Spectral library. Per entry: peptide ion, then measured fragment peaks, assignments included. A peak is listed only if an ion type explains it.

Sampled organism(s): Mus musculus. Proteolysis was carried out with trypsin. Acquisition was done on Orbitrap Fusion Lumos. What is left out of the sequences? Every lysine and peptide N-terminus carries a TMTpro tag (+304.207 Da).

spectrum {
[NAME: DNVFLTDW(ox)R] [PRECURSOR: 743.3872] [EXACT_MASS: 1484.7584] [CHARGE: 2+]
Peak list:
120.081|54 F immonium
157.108|18 y1-H2O
175.119|161 y1
305.215|83 whole tag
359.184|20 y2-H2O
360.167|102 y2-NH3
377.194|999 y2
392.246|32 a1
420.242|109 b1
475.194|31 y3-NH3
492.220|23 y3
534.286|78 b2
576.242|22 y4-NH3
593.266|15 y4
605.359|57 a3
633.354|156 b3
706.352|36 y5
752.429|23 a4
780.422|152 b4
853.421|28 y6
893.506|55 b5
952.485|14 y7
994.551|18 b6
1049.509|31 y8-NH3
1066.534|260 y8
1091.573|17 b7-H2O
1109.581|152 b7
}
Confidence in the match: good

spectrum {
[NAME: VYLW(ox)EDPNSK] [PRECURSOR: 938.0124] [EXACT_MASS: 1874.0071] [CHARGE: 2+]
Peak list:
212.102|18 PN internal
299.135|18 PNS internal
305.213|278 whole tag
376.287|279 a1
404.282|713 b1
429.140|68 W(ox)ED-H2O internal
447.150|18 W(ox)ED internal
451.319|200 y1
538.351|200 y2
567.345|647 b2
635.369|16 y3-NH3
652.388|45 y3
652.435|90 a3
680.428|346 b3
731.438|24 y4-H2O
732.419|67 y4-NH3
749.445|999 y4
846.459|18 y5-H2O
864.474|120 y5
882.500|86 b4
975.500|23 y6-H2O
983.550|16 a5
993.514|46 y6
1011.540|57 b5
1108.559|58 b6-H2O
1126.569|315 b6
1177.575|244 y7-H2O
1195.588|38 y7
1290.666|21 y8-H2O
1308.669|23 y8
1471.728|39 y9
}
Confidence in the match: good

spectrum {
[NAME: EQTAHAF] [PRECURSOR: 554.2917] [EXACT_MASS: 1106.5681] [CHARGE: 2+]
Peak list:
110.071|869 H immonium
166.086|33 y1
181.108|70 AH-CO internal
209.103|177 AH internal
237.123|29 y2
280.140|15 AHA internal
305.214|25 whole tag
310.151|11 TAH internal
356.171|13 y3-H2O
374.182|116 y3
406.262|13 a1
434.257|106 b1
445.219|12 y4
534.320|17 a2
546.266|11 y5
562.315|170 b2
635.368|60 a3
645.352|231 b3-H2O
663.362|415 b3
706.404|148 a4
716.389|44 b4-H2O
734.399|999 b4
843.463|230 a5
871.458|275 b5
914.501|23 a6
942.496|54 b6
}
Confidence in the match: firm

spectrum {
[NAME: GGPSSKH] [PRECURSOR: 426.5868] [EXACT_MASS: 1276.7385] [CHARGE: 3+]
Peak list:
110.071|586 H immonium
156.077|85 y1
305.214|159 whole tag
338.208|122 y3 2+
419.257|999 b2
430.250|115 y5 2+
585.328|87 b4-H2O
588.379|366 y2
603.341|150 b4
672.364|112 b5-H2O
675.409|91 y3
690.374|126 b5
}
Confidence in the match: good

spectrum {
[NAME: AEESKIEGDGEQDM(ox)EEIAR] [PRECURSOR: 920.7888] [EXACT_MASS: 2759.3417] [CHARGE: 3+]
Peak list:
158.092|58 y1-NH3
175.119|274 y1
229.129|80 y2-NH3
246.156|125 y2
305.214|202 whole tag
348.256|58 a1
359.239|159 y3
376.251|175 b1
488.282|198 y4
505.294|177 b2
599.313|63 y5-H2O
617.324|91 y5
633.880|155 b6 2+
634.336|158 b3
700.362|726 y6-CH4SO
721.371|107 b4
764.360|148 y6
815.388|136 y7-CH4SO
914.784|60 precursor-H2O 3+
941.487|51 b12 2+
943.447|176 y8-CH4SO
1129.510|999 y10-CH4SO
1153.668|138 b5
1244.535|69 y11-CH4SO
1301.561|344 y12-CH4SO
1365.560|110 y12
1395.795|245 b7
1430.602|304 y13-CH4SO
1543.687|177 y14-CH4SO
1567.842|260 b9
1753.906|65 b11
1996.993|134 b13
2063.014|57 y16-CH4SO
2568.208|71 b18-H2O
}
Confidence in the match: firm